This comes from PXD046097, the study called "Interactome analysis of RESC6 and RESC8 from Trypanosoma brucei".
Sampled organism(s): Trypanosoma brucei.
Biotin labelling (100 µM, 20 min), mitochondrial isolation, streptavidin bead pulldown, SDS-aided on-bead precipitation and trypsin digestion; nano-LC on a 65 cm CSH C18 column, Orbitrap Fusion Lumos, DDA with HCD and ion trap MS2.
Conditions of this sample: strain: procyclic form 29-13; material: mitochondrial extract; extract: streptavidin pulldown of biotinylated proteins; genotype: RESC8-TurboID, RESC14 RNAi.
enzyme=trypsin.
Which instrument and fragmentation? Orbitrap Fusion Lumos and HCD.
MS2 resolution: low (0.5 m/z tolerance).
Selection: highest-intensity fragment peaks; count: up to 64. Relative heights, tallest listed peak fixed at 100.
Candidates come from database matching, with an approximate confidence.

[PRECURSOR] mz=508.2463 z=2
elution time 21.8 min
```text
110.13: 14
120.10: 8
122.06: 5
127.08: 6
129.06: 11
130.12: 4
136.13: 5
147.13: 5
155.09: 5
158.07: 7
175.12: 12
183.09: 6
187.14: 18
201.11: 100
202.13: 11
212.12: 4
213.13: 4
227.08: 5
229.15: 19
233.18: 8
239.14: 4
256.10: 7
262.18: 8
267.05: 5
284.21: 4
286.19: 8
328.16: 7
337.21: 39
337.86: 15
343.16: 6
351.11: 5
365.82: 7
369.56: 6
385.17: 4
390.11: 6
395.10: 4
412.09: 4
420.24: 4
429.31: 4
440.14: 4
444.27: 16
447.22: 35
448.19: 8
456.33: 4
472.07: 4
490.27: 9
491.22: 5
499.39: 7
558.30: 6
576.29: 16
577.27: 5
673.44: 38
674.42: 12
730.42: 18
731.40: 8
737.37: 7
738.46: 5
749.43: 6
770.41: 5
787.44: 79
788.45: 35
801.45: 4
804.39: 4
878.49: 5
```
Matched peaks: 175.12 y1, 262.18 y2, 447.22 y4, 576.29 y5, 673.44 y6, 337.21 y6^2, 730.42 y7, 787.44 y8, 229.15 b2, 286.19 b3, 343.16 b4, 429.31 y4-H2O, 558.30 y5-H2O, 770.41 y8-NH3, 737.37 b8-NH3, 201.11 a2, 448.19 y4 13C, 577.27 y5 13C, 674.42 y6 13C, 731.40 y7 13C, 788.45 y8 13C
Suggested sequence: DLGGPEGQSR (99%)
Mods: none; Matched intensity: 63%; Protein: Phytoene synthase (Tb11.01.1660, Q383T9); Protein positions: 163-172; Observed mass: 1014.478 Da